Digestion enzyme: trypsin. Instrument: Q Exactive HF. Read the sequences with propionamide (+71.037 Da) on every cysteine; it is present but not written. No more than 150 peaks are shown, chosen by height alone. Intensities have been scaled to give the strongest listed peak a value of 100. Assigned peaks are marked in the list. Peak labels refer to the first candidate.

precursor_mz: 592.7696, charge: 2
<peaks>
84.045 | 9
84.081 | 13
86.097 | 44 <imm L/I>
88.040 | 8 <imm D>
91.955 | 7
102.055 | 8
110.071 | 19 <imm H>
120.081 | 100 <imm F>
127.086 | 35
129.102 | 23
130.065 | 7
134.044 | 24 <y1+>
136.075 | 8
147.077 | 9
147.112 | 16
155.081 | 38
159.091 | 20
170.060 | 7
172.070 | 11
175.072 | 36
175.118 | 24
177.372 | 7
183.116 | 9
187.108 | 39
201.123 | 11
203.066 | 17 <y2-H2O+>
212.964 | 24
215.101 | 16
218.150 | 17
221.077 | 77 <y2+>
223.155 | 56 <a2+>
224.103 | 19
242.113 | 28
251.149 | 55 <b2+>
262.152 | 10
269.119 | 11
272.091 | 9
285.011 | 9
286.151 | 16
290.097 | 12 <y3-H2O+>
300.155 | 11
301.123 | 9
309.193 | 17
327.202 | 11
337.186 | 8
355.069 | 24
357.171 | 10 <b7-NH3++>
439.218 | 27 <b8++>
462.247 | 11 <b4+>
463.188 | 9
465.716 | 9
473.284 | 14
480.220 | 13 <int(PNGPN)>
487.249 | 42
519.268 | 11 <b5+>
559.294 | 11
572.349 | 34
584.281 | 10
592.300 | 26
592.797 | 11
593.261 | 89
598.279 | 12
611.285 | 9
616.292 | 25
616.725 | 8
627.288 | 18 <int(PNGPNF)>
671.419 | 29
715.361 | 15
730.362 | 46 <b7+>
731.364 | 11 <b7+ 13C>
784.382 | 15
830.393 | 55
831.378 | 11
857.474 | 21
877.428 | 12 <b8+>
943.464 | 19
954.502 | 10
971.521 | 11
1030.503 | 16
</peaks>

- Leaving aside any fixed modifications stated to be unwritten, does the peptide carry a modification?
  No modifications to list.

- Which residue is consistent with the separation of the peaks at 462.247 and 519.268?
  Gap 57.021: glycine (G), residue mass 57.021.

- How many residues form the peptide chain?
  11 residues.

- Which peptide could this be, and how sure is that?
  1. HIPNGPNFSSD - 99%

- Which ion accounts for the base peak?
  The peak at m/z 120.081 is assigned to imm F, which represents the immonium ion of phenylalanine.

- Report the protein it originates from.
  Sulfate transporter (SLC26A2, Q9BEG8), residues 724 to 734.